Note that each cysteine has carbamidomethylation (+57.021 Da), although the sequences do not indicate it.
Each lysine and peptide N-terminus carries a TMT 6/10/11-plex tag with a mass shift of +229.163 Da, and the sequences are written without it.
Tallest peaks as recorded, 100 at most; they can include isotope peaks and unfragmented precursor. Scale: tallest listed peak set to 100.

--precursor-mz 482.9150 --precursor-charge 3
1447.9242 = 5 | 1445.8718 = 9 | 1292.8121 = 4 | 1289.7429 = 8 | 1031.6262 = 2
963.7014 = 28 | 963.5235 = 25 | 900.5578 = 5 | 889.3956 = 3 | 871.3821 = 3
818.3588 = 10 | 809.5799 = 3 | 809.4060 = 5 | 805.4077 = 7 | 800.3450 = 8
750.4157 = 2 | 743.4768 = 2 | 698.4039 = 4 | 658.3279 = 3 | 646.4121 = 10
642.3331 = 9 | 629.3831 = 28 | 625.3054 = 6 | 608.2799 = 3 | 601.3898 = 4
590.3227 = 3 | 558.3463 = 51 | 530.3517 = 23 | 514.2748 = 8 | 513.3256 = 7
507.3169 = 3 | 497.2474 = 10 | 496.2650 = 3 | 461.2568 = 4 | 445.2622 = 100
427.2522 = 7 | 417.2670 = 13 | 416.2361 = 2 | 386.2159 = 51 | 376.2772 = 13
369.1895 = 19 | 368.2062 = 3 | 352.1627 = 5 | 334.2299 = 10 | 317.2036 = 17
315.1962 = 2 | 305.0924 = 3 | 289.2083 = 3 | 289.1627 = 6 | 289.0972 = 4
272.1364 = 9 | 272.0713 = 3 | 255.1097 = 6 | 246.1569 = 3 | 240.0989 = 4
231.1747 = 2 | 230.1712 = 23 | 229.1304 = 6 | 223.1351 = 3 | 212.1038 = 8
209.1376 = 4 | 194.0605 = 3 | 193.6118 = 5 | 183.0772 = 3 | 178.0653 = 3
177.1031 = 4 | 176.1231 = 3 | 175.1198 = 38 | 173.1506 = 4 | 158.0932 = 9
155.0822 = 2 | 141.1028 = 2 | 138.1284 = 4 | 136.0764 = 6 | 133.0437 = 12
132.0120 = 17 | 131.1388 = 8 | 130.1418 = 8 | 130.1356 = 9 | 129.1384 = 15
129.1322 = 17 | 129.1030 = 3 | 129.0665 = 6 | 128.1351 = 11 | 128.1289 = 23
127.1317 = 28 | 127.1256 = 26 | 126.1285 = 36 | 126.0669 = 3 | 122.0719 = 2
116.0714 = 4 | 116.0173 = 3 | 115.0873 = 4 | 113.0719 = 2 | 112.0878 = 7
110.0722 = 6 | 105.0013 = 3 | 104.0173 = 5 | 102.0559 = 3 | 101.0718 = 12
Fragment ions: -
Peptide call: not identified
Precursor neutral mass: 1445.723 Da

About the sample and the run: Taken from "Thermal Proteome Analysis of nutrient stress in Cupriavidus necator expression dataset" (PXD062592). The sample under study is from Cupriavidus necator H16. The sample: strain: H16; material: cells. Proteins were subjected to digestion with trypsin. MS instrument: Q Exactive. The peak lists were processed by MaxQuant, which moves fragments of known charge to their 1+ m/z.